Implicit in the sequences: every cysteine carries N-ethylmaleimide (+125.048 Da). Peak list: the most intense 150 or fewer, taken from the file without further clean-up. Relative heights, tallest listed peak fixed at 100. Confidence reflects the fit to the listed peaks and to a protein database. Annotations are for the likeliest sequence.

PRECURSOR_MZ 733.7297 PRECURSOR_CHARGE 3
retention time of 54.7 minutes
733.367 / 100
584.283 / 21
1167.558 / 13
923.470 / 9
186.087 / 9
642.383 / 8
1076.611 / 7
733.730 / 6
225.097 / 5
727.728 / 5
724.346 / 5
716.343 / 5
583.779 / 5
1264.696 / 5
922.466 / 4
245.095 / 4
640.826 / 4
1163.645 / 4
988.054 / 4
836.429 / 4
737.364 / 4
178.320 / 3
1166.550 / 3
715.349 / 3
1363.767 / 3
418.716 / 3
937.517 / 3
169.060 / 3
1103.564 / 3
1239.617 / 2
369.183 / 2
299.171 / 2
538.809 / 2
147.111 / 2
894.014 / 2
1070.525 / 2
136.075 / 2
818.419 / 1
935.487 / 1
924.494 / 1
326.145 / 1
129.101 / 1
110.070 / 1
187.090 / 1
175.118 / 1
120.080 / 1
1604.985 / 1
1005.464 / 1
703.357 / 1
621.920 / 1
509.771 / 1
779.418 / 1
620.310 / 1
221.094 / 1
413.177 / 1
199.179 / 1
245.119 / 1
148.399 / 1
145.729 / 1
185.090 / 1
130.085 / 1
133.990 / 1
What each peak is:
imm. H 110.070
y1-H2O 129.101
y1-NH3 130.085
y1 147.111
b2 225.097
b3 326.145
b8^2 369.183
b4 413.177
b9^2 418.716
b11-H2O^2 509.771
y10^2 538.809
y6 642.383
parent-H2O^3 727.728
parent^3 733.730
b8 737.364
b16^2 779.418
b9-H2O 818.419
b9 836.429
y18^2 894.014
b10 935.487
y19^2 937.517
y20^2 988.054
y10 1076.611
y11 1163.645
y12 1264.696
y13 1363.767
First choice: SHTSGPVAVVTSPSLHPPTLSK [strong, 90%]
Explained intensity: 26%
Cleavages seen: 10 of 21
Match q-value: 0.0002
Precursor neutral mass: 2198.167 Da
Residues whose order the peaks leave open: S1-H2, G5-A8, P13-H16, P17-S21

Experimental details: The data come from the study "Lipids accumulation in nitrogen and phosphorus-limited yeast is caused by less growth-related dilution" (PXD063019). Species in the dataset: Yarrowia lipolytica and Rhodotorula toruloides. Conditions of this sample: strain: IFO0880; material: cells; method: label-free data-dependent acquisition, Orbitrap Fusion Lumos. The proteins were cleaved with trypsin. Fragmentation by HCD.